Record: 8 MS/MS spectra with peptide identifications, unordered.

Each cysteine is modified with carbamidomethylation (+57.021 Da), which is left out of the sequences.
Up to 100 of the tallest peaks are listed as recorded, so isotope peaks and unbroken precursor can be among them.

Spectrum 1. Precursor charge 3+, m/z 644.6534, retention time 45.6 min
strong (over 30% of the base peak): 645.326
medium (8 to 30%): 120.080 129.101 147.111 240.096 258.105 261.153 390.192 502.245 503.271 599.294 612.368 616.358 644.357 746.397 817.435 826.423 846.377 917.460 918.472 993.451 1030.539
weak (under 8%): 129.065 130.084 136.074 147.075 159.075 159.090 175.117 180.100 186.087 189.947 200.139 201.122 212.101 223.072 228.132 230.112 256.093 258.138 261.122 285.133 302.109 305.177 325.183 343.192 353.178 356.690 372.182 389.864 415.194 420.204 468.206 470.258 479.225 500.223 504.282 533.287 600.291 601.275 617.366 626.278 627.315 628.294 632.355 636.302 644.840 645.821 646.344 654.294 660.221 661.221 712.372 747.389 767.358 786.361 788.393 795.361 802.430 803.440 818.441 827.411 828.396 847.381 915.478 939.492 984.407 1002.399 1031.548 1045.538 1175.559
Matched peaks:
  147.111 y1
  502.245 y4
  846.377 y8
  993.451 y9
  285.133 b2
  500.223 b4
  599.294 b5
  712.372 b6
  356.690 b6^2+
  826.423 b7
  939.492 b8
  470.258 b8^2+
  129.101 y1-H2O
  130.084 y1-NH3
  258.138 y2-H2O
  628.294 b11-NH3^2+
  120.080 imm. F
  600.291 b5 isotope
  847.381 y8 isotope
Plausible peptides: {"HFSQVINIFGEGTPEEK": 0.99}
Formula: C87H130N22O28
Backbone bonds with an ion: 9 of 16
Protein: Phosphorylase b kinase regulatory subunit (CELE_Y67D8A.2, H2L0I6)

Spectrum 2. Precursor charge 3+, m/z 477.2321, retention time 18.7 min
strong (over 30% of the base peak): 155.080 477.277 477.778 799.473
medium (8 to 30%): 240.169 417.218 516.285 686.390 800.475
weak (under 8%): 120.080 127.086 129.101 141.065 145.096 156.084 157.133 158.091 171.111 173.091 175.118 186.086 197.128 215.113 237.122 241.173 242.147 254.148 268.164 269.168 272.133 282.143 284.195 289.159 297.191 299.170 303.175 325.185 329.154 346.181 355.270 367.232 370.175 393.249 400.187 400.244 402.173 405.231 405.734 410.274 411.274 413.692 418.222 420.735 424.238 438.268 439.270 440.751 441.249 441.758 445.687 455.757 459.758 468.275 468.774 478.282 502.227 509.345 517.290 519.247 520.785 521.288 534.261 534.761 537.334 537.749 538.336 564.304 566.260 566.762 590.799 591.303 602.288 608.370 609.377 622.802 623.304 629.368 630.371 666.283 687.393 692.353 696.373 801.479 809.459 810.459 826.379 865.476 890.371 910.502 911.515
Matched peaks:
  175.118 y1
  303.175 y2
  519.247 y4
  666.283 y5
  402.173 y6^2+
  890.371 y7
  445.687 y7^2+
  502.227 y8^2+
  537.749 y9^2+
  566.260 y10^2+
  622.802 y11^2+
  186.086 b2
  299.170 b3
  602.288 y5-CH4SO
  370.175 y6-CH4SO^2+
  826.379 y7-CH4SO
  413.692 y7-CH4SO^2+
  534.261 y10-CH4SO^2+
  590.799 y11-CH4SO^2+
  282.143 b3-NH3
  158.091 a2
  534.761 y10-CH4SO^2+ isotope
  566.762 y10^2+ isotope
  591.303 y11-CH4SO^2+ isotope
  623.304 y11^2+ isotope
Plausible peptides: {"NAIGALSHM[Oxidation]SEQR": 0.90}
Formula: C57H96N20O21S
Backbone bonds with an ion: 10 of 12
Protein: Beta-catenin-like protein hmp-2 (hmp-2, O44326)

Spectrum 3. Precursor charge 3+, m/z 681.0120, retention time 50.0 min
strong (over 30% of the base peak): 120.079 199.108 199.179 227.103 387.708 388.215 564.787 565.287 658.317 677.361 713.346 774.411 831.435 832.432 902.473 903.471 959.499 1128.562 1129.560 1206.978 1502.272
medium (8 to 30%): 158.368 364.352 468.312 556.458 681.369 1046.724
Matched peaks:
  677.361 y6
  774.411 y7
  387.708 y7^2+
  831.435 y8
  902.473 y9
  1128.562 y11
  564.787 y11^2+
  713.346 b7
  199.108 internal TP
  227.103 internal PE
  565.287 y11^2+ isotope
  832.432 y8 isotope
  903.471 y9 isotope
  1129.560 y11 isotope
Plausible peptides: {"GGLNEELVTPEAGPWSSVAK": 0.90}
Formula: C90H141N23O31
Backbone bonds with an ion: 6 of 19
Protein: Mediator of RNA polymerase II transcription subunit 17 (mdt-17, Q9NAL4)

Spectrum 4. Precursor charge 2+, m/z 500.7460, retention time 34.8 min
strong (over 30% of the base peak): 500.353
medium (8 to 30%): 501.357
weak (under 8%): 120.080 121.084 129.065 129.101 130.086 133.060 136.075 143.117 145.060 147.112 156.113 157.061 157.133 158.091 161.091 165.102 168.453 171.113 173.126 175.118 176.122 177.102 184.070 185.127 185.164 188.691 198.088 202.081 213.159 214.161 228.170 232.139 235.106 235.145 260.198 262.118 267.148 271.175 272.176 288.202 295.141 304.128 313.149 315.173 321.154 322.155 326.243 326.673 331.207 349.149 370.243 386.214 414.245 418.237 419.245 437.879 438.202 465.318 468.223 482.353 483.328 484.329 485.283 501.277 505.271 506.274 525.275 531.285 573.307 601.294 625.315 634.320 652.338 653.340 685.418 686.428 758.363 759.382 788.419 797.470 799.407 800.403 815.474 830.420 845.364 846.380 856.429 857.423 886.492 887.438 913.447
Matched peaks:
  175.118 y1
  232.139 y2
  331.207 y3
  418.237 y4
  505.271 y5
  652.338 y6
  326.673 y6^2+
  799.407 y7
  856.429 y8
  913.447 y9
  145.060 b2
  202.081 b3
  349.149 b4
  158.091 y1-NH3
  184.070 b3-H2O
  321.154 a4
  235.106 internal FS
  262.118 internal GGF
  267.148 internal FF-CO
  295.141 internal FF
  120.080 imm. F
  121.084 imm. F isotope
  176.122 y1 isotope
  322.155 a4 isotope
  506.274 y5 isotope
  653.340 y6 isotope
Plausible peptides: {"SGGFFSSVGR": 0.99}
Formula: C44H65N13O14
Backbone bonds with an ion: 9 of 9
Protein: RanBP2-type domain-containing protein (npp-7, P91457)

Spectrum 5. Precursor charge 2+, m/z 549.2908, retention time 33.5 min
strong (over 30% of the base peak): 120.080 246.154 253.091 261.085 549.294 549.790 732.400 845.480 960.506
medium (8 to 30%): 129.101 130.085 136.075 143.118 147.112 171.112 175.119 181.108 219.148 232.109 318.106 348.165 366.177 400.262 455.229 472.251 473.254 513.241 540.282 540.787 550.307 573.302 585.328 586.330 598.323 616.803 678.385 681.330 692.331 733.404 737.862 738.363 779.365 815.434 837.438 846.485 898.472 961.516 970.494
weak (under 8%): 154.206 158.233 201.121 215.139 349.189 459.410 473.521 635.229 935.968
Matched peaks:
  175.119 y1
  246.154 y2
  472.251 y4
  585.328 y5
  732.400 y6
  845.480 y7
  960.506 y8
  253.091 b2
  366.177 b3
  513.241 b4
  348.165 b3-H2O
  540.282 parent-H2O^2+
  120.080 imm. F
  473.254 y4 isotope
  540.787 parent-H2O^2+ isotope
  586.330 y5 isotope
  733.404 y6 isotope
  846.485 y7 isotope
  961.516 y8 isotope
Plausible peptides: {"HDLFLPEAR": 0.99}
Formula: C50H76N14O14
Backbone bonds with an ion: 7 of 8
Protein: Endocytosis protein RME-8 (rme-8, G5ED36)

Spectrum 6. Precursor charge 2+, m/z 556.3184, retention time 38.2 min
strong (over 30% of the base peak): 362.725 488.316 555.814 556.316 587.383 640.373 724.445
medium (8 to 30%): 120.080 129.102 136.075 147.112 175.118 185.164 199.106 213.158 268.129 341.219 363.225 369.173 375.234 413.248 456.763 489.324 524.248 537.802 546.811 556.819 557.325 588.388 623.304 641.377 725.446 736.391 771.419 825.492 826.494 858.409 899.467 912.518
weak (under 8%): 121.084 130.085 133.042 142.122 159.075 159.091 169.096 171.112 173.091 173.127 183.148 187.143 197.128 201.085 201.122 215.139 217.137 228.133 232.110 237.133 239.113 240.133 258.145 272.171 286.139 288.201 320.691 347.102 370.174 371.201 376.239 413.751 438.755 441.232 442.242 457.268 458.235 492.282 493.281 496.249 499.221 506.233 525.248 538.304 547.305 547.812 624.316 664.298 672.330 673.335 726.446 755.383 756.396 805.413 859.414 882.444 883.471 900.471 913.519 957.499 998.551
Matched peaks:
  175.118 y1
  272.171 y2
  640.373 y6
  320.691 y6^2+
  771.419 y7
  899.467 y8
  998.551 y9
  213.158 b2
  341.219 b3
  882.444 y8-NH3
  441.232 y8-H2O^2+
  185.164 a2
  547.305 parent-H2O^2+
  556.316 parent^2+
  547.812 parent-H2O^2+ isotope
  556.819 parent^2+ isotope
  557.325 parent^2+ 2nd isotope
  641.377 y6 isotope
  900.471 y8 isotope
Plausible peptides: {"IVQMPTGLPR": 0.99}
Formula: C49H86N14O13S
Backbone bonds with an ion: 6 of 9
Protein: Transcription factor dpl-1 (dpl-1, Q22703)

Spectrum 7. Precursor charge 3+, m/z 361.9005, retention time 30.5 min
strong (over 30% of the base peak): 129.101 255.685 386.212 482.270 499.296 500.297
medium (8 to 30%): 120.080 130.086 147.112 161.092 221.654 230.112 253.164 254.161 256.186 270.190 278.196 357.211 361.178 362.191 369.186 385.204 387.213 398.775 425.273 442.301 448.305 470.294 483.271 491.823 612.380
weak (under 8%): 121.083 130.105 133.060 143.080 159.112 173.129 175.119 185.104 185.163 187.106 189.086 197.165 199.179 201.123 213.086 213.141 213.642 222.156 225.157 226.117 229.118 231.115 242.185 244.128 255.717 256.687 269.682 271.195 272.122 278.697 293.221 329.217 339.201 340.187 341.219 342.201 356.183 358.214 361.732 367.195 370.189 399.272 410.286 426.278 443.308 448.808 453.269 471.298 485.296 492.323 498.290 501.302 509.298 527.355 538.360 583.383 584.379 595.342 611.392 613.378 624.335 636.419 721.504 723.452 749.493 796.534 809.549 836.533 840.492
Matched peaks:
  147.112 y1
  159.112 y3^2+
  527.355 y5
  796.534 y7
  398.775 y7^2+
  448.305 y8^2+
  491.823 y9^2+
  189.086 b2
  129.101 y1-H2O
  130.086 y1-NH3
  242.185 y2-H2O
  161.092 a2
  130.105 y1-H2O isotope
  448.808 y8^2+ isotope
  492.323 y9^2+ isotope
Plausible peptides: {"TSVIRPLGLK": 0.90}
Formula: C49H90N14O13
Backbone bonds with an ion: 6 of 9
Protein: Vacuolar protein sorting-associated protein 41 homolog (vps-41, Q19954)

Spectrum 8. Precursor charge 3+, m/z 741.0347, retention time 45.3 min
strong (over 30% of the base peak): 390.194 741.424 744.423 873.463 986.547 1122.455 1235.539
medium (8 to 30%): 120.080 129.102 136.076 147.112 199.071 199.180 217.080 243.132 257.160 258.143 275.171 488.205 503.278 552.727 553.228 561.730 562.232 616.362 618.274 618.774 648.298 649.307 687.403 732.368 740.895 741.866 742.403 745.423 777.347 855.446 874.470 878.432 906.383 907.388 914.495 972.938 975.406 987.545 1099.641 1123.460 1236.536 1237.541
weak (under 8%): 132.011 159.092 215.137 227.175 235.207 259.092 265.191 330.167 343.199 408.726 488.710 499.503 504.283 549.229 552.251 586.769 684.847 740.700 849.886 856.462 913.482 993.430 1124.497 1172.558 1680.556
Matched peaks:
  147.112 y1
  275.171 y2
  390.194 y3
  503.278 y4
  616.362 y5
  687.403 y6
  744.423 y7
  873.463 y8
  986.547 y9
  1099.641 y10
  549.229 b5
  648.298 b6
  777.347 b7
  906.383 b8
  1122.455 b10
  561.730 b10^2+
  1235.539 b11
  618.274 b11^2+
  129.102 y1-H2O
  257.160 y2-H2O
  258.143 y2-NH3
  855.446 y8-H2O
  975.406 b9-H2O
  488.205 b9-H2O^2+
  552.727 b10-H2O^2+
  199.071 internal DT-H2O
  199.180 internal LI-CO
  215.137 internal EL-CO
  217.080 internal DT
  227.175 internal LI
  243.132 internal EL
  259.092 internal EE
  330.167 internal TVE
  488.710 b9-H2O^2+ isotope
  504.283 y4 isotope
  553.228 b10-H2O^2+ isotope
  562.232 b10^2+ isotope
  618.774 b11^2+ isotope
  649.307 b6 isotope
  745.423 y7 isotope
  874.470 y8 isotope
  907.388 b8 isotope
  987.545 y9 isotope
  1123.460 b10 isotope
  1236.536 b11 isotope
  1237.541 b11 2nd isotope
Plausible peptides: {"KM[Oxidation]GDTVEESELIEGALIDQK": 0.99}
Formula: C93H157N23O37S
Backbone bonds with an ion: 14 of 19
Protein: T-complex protein 1 subunit delta (cct-4, P47208)

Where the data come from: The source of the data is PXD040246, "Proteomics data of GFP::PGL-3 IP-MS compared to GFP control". Taxon: Caenorhabditis elegans. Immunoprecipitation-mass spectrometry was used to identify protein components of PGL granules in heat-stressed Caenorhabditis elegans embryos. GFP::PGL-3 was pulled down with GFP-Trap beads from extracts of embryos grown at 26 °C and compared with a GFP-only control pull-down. Peptides were produced with trypsin as the protease. The measurements used Orbitrap Exploris 480 as the mass spectrometer and HCD for fragmentation.